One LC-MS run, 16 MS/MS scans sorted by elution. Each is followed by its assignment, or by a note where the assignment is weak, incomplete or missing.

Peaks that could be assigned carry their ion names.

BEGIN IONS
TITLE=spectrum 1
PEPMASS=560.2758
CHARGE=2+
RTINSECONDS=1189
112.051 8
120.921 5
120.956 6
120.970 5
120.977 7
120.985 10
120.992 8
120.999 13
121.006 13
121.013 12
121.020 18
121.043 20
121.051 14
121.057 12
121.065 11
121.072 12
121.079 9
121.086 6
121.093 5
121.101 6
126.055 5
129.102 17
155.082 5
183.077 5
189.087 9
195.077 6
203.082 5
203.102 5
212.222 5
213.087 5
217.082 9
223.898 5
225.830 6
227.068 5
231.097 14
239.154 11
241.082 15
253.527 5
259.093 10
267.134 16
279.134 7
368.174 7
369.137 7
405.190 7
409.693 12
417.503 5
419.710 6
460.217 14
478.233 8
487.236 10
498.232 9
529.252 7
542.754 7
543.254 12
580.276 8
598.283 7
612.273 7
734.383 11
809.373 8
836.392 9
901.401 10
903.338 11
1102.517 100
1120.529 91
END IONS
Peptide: none found

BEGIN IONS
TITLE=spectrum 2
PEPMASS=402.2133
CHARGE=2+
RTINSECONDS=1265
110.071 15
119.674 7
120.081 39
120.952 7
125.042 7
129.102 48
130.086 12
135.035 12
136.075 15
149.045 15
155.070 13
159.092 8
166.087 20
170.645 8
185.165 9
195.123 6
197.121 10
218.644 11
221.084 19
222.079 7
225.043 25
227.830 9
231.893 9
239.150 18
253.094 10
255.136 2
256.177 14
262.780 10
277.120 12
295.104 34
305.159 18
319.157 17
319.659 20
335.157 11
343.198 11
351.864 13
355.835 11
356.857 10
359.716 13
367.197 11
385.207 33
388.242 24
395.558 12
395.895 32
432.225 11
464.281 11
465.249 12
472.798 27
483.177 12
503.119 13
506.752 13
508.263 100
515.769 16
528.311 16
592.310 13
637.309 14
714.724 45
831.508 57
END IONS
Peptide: not identified

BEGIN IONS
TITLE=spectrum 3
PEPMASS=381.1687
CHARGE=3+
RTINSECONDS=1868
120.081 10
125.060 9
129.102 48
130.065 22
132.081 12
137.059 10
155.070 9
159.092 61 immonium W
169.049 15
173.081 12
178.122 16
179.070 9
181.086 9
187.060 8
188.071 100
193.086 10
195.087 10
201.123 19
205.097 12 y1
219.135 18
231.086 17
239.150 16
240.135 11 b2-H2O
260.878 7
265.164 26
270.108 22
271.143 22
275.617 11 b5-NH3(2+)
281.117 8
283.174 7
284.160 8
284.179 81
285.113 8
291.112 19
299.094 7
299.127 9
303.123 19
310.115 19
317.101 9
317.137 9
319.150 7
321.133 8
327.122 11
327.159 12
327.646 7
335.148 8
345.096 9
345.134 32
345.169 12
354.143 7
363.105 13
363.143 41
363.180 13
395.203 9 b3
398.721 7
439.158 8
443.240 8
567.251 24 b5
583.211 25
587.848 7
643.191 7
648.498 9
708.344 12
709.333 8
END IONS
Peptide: KEHGDPGDTW
Estimated confidence: 0.85
Formula: C49H68N14O18

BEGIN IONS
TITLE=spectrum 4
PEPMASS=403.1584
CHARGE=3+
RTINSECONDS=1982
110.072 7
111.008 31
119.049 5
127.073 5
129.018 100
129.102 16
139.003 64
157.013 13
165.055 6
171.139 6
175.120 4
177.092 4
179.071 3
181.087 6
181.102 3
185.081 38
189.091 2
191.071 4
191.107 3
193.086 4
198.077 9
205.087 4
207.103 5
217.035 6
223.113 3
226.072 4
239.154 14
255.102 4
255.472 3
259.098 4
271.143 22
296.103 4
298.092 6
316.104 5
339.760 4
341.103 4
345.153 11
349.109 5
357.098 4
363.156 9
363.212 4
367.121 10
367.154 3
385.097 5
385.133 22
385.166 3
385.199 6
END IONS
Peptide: no reliable match

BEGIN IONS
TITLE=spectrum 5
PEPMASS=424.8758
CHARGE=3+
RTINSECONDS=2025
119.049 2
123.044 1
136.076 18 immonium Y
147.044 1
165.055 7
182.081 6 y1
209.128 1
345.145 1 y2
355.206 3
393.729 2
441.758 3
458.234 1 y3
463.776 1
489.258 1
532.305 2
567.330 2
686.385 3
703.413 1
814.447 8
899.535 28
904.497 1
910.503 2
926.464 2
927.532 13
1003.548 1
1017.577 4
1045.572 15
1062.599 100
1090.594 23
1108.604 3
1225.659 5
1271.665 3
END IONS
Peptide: EDLDSRVLYY
Estimated confidence: 0.75
Probable co-eluting peptide: RMNKRQLYY (3+), giving b5 686.385, b6 814.447, b7 927.532, b8 1090.594

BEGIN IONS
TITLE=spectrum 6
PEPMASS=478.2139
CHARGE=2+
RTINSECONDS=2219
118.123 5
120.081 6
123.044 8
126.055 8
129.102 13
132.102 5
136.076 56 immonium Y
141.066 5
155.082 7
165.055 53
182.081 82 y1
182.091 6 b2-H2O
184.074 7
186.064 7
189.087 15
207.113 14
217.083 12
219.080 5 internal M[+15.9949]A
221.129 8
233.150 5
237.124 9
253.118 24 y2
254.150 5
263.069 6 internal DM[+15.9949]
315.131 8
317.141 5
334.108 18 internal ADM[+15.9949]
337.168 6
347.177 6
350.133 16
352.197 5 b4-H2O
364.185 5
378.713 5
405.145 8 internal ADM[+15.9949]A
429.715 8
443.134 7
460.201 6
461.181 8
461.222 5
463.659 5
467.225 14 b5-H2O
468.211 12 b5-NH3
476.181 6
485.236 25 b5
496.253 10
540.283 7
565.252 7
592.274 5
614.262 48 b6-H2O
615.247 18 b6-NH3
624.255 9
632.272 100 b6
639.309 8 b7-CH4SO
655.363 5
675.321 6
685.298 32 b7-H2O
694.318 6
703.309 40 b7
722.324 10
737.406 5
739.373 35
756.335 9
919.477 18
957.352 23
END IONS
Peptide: QAVADM[+15.9949]AAY
Estimated confidence: 0.75
Not ruled out: QPSTAM[+15.9949]AAY - 0.20
Different peptides fit this precursor.

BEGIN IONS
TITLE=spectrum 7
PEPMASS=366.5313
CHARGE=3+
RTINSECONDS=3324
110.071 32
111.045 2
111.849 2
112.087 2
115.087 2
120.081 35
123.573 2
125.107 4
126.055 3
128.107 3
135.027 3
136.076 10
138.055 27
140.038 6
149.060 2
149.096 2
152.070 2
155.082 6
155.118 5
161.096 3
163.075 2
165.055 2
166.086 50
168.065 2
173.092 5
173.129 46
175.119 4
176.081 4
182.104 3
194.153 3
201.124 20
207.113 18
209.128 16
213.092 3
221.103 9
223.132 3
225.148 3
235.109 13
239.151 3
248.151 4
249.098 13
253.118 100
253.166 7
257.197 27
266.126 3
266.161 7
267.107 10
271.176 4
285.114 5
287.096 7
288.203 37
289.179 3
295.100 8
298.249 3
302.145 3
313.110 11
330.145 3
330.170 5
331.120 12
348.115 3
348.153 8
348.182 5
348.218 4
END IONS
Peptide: none found

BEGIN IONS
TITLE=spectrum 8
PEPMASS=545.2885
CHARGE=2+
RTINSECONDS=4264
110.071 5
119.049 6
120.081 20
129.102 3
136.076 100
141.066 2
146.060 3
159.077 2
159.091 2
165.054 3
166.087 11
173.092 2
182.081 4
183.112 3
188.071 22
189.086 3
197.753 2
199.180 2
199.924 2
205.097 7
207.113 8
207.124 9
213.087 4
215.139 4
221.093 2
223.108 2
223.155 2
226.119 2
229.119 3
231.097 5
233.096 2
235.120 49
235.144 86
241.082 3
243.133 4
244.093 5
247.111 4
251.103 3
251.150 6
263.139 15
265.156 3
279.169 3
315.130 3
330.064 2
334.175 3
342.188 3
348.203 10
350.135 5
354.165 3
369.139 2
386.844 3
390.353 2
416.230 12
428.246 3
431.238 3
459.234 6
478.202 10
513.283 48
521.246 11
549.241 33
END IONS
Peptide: no confident match

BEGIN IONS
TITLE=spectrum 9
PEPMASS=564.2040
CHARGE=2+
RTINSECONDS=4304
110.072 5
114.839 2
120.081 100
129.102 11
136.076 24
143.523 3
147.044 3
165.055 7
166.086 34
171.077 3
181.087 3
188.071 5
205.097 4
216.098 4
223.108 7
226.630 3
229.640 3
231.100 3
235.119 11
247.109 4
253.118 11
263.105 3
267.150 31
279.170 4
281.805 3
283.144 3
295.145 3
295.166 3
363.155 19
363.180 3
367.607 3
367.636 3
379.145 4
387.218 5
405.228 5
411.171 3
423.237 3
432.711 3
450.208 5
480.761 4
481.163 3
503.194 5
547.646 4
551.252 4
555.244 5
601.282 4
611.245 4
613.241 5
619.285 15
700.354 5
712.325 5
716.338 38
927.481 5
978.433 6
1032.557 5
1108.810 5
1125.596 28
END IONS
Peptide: unidentified

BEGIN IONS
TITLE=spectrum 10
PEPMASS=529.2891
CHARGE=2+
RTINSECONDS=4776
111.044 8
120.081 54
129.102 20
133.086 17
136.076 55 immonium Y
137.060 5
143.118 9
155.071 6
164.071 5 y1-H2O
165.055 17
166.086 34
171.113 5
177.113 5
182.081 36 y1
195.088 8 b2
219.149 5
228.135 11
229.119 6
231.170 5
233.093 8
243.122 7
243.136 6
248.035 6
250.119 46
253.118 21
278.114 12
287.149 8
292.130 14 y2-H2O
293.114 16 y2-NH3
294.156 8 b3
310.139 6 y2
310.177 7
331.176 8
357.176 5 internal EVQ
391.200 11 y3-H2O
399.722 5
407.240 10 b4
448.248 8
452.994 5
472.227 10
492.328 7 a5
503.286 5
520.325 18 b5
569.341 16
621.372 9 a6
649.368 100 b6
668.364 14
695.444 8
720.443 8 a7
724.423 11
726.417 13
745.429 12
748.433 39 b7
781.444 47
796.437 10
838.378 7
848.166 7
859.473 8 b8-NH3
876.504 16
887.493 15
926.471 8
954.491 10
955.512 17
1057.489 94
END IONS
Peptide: HGVLLEVQY
Estimated confidence: 0.99
Formula: C49H76N12O14

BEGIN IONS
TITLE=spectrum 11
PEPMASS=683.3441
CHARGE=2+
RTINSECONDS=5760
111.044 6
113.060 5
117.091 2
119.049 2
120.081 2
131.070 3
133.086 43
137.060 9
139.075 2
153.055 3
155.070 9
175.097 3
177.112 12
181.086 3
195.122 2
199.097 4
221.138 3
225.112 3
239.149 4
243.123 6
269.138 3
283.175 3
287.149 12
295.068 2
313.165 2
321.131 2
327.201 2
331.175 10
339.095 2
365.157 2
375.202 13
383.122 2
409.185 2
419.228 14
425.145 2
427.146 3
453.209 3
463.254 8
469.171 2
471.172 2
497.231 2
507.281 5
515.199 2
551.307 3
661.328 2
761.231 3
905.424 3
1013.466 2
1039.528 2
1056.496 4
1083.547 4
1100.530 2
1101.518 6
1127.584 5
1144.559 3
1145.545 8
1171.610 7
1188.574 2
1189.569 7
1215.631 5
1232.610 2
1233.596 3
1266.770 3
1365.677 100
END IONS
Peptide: unassigned

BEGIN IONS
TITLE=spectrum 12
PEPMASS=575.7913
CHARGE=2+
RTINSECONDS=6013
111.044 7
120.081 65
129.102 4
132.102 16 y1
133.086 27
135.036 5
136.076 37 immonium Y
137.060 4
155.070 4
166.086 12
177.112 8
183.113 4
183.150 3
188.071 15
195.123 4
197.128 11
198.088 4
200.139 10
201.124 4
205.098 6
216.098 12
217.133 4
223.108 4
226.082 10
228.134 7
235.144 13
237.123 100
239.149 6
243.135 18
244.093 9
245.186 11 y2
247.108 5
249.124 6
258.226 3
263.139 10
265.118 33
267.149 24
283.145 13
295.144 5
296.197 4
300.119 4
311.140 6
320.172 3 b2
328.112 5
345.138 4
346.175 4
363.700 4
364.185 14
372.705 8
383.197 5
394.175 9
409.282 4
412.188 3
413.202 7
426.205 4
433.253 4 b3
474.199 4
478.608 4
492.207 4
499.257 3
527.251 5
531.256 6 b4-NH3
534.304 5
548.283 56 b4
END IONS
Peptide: RYLDNDELL
Estimated confidence: 0.25

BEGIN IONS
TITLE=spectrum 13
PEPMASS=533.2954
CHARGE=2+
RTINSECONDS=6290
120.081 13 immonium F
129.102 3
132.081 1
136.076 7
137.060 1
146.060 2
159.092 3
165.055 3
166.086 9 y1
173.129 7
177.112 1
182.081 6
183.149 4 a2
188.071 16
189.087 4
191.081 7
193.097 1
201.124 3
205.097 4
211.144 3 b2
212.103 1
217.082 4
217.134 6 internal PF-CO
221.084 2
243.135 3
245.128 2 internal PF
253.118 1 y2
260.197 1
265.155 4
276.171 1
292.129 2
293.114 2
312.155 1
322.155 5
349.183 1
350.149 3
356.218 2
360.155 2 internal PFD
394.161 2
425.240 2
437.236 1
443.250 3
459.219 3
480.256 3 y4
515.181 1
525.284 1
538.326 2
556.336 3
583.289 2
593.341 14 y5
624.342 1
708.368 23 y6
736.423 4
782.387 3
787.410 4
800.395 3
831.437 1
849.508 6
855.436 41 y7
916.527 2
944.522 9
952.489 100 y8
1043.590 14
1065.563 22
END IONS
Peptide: LPFDLRASF
Estimated confidence: 0.90
Formula: C51H76N12O13

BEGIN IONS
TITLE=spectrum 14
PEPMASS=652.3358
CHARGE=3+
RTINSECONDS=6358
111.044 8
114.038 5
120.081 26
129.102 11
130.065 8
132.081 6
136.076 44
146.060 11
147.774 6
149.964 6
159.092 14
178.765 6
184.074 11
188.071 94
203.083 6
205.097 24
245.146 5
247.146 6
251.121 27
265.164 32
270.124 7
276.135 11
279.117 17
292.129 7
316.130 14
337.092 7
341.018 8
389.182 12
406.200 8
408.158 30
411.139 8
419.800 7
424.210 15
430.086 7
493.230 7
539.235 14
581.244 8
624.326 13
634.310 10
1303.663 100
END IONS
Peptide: unidentified

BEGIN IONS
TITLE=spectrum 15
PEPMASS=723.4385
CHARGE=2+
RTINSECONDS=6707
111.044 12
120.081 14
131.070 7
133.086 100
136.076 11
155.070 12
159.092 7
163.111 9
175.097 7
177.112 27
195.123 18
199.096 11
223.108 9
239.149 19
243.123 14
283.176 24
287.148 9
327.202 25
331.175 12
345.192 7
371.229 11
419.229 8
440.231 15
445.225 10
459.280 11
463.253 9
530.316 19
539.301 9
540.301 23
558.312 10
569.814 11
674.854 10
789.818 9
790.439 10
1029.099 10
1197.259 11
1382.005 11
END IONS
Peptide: no reliable match

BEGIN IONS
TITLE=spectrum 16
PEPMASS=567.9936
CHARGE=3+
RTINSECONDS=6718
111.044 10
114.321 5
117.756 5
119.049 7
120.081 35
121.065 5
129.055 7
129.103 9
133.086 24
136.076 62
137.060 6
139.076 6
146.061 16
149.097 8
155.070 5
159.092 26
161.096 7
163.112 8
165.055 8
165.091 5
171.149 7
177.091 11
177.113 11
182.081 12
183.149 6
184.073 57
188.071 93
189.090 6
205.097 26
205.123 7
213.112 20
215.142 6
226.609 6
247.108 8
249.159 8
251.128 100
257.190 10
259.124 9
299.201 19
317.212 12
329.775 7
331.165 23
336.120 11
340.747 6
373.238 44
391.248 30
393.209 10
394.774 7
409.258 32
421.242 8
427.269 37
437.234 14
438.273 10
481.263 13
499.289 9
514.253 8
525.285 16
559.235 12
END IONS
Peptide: unassigned

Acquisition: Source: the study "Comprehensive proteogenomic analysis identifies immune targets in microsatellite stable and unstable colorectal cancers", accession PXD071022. Origin (species): Homo sapiens. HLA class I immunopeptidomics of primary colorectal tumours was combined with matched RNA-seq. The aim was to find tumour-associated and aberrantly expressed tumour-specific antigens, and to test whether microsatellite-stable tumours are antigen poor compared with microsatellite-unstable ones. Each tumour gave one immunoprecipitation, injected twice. The spectra come from peptides that were not subjected to protease digestion. Spectrometer: Orbitrap Ascend.